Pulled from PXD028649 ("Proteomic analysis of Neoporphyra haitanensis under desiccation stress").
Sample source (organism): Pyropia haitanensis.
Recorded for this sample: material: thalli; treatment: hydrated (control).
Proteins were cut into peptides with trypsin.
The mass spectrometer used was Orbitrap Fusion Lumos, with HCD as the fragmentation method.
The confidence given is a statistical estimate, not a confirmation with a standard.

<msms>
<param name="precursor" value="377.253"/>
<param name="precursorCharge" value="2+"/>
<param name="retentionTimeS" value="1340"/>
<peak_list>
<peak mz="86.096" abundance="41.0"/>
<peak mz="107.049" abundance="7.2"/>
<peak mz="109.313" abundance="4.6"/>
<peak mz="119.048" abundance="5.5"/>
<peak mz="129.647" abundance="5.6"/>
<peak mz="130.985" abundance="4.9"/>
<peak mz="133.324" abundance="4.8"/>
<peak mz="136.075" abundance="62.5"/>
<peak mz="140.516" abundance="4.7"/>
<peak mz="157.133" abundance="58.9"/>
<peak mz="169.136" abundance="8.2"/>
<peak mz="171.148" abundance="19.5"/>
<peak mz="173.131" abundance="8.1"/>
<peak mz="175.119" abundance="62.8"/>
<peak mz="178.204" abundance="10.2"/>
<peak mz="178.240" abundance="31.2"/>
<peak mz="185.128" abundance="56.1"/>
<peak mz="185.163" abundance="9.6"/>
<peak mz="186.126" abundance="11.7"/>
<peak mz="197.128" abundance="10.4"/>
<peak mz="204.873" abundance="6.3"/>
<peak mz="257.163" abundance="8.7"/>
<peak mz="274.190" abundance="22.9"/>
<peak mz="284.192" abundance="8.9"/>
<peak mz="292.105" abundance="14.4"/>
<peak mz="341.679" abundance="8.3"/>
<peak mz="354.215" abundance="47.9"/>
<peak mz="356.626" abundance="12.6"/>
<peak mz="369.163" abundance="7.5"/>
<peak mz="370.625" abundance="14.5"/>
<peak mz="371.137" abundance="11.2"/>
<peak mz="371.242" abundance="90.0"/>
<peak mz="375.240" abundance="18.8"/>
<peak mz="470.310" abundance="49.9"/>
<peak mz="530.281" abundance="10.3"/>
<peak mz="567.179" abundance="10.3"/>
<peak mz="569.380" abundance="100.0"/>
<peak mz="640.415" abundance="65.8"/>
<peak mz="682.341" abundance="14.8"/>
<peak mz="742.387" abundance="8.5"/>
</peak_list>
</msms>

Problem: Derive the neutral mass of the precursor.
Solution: Result 752.491 Da; calc: (m/z − 1.00728) × 2.

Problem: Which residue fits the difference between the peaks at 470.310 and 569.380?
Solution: Delta = 99.070; match: valine (V) (residue mass 99.068).

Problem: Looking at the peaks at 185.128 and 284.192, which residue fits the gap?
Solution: Observed difference: 99.064. Matching residue: valine (V). Residue mass: 99.068.

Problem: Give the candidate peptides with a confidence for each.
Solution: LAVVPVR (99%)

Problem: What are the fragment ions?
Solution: immonium L/I = 86.096; a(2) = 157.133; internal VP-CO = 169.136; y(1) = 175.119; b(2) = 185.128; internal VP = 197.128; y(2)-NH3 = 257.163; y(2) = 274.190; b(3) = 284.192; y(3)-NH3 = 354.215; y(3) = 371.242; y(4) = 470.310; y(5) = 569.380; y(6) = 640.415

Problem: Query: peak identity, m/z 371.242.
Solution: mz=371.242; ion=y(3); description=the last 3 residues (PVR), charge 1+

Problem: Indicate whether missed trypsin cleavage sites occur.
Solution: Missed cleavages: none.

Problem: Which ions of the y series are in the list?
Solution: y1, y2, y3, y4, y5 and y6.